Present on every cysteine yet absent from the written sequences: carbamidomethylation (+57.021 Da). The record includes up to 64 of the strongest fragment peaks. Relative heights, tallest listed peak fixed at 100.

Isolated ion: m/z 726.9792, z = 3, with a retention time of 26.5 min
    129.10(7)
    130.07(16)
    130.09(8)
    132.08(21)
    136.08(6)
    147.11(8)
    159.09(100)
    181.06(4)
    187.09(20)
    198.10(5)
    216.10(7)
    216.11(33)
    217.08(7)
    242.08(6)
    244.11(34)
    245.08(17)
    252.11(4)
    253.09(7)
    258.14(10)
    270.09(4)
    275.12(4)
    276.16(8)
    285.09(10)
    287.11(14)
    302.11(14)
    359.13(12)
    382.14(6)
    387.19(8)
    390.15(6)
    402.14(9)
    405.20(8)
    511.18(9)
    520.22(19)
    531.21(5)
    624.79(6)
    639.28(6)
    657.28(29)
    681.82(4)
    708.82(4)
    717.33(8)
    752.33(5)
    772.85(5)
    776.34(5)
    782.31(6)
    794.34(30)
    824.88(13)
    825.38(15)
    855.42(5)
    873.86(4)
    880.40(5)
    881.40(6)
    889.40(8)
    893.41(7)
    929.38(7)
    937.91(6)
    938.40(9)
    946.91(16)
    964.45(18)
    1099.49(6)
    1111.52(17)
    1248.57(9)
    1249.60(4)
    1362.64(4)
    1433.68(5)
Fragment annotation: 147.11 -> y1 +K, 276.16 -> y2 +E, 405.20 -> y3 +E, 520.22 -> y4 +D, 657.28 -> y5 +H, 794.34 -> y6 +H, 893.41 -> y7 +V, 964.45 -> y8 +A, 1111.52 -> y9 +F, 1248.57 -> y10 +H, 624.79 -> y10^2, 681.82 -> y11^2 +N, 717.33 -> y12^2 +A, 824.88 -> y14^2 +SQ, 889.40 -> y15^2 +E, 946.91 -> y16^2 +D, 287.11 -> b2 +(carb)-GW, 402.14 -> b3 +D, 129.10 -> y1-18, 130.09 -> y1-17, 258.14 -> y2-18, 387.19 -> y3-18, 639.28 -> y5-18, 776.34 -> y6-18, 708.82 -> y12-17^2, 772.85 -> y13-17^2, 880.40 -> y15-18^2, 937.91 -> y16-18^2, 938.40 -> y16-17^2, 216.10 -> internal SQ, 217.08 -> internal ES, 245.08 -> internal DE, 252.11 -> internal NH, 253.09 -> internal HD, 275.12 -> internal HH, 302.11 -> internal WD, 382.14 -> internal HDE, 390.15 -> internal HHD, 511.18 -> internal HDEE, 159.09 -> Imm-W, 825.38 -> y14^2 13C
Sequence: (carb)-GWDESQANHFAVHHDEEK (secure, 99%)
Mods: carbamylation on the N-terminus | Monoisotopic mass: 2177.9151 Da | Error: +0.3 ppm | Backbone bonds with an ion: 15 of 17 | Protein: NADPH oxidase 2 (CYBB, P04839) | Position in protein: 482-499 | Protein's organism: Homo sapiens | Order not fixed by the main ion series: G1-W2, S5-Q6

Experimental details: The biological source of the sample is Homo sapiens. The sample: clinical group: histologically normal; time: adult; material: monocytes; extract: basic reversed-phase peptide fractionation; method: basic reversed-phase fractionation, LTQ Orbitrap Elite; fraction: 25. Which fragmentation method? HCD.